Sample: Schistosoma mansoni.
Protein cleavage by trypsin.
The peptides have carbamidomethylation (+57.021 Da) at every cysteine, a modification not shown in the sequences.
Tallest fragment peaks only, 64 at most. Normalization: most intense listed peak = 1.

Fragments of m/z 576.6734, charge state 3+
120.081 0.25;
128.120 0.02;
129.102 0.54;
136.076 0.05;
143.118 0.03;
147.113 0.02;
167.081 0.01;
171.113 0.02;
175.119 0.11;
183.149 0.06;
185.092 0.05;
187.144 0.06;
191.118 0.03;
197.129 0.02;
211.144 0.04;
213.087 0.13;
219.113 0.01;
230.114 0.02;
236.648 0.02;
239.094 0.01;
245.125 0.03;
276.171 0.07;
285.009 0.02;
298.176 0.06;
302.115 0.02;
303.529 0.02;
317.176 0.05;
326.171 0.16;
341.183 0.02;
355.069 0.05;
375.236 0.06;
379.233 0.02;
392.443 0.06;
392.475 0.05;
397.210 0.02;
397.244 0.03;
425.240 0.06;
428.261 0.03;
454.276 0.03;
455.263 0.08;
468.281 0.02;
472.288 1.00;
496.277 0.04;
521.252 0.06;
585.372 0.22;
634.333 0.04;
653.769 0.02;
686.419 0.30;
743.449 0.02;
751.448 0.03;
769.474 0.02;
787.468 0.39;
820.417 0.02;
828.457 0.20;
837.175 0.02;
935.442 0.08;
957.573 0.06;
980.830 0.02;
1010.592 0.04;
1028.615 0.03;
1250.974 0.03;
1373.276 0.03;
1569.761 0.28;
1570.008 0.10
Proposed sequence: FKPDIVAGLTTLPLSR (very high, 99%)
Chemical formula: C80H134N20O22; Precursor error: +0.1 ppm; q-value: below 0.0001; Source protein: Titin (A0A5K4F423); Location: 965-980; Taxon: Schistosoma mansoni; Observed mass: 1726.998 Da; Order not shown by the fragments: F1-K2, P3-V6, L14-S15
Fragment matches:
- imm(F), 120.081
- int. VA-CO, 143.118
- int. VA, 171.113
- y1, 175.119
- int. LP-CO, 183.149
- int. PD-CO, 185.092
- int. LP, 211.144
- int. PD, 213.087
- y4^2+, 236.648
- y2-NH3, 245.125
- b2, 276.171
- int. PLS, 298.176
- int. PDI, 326.171
- int. KPD, 341.183
- y3, 375.236
- int. PDIV, 425.240
- y4-H2O, 454.276
- y4-NH3, 455.263
- y4, 472.288
- int. PDIVA, 496.277
- y5, 585.372
- y6, 686.419
- y7, 787.468
- b8, 828.457
- y9, 957.573
- y10-H2O, 1010.592
- y10, 1028.615
Probable second peptide in the scan: AFDWLSQMR, charge 2, m/z 577.28; its peaks: b2 219.113, y4 521.252, y5 634.333, y6 820.417, y7 935.442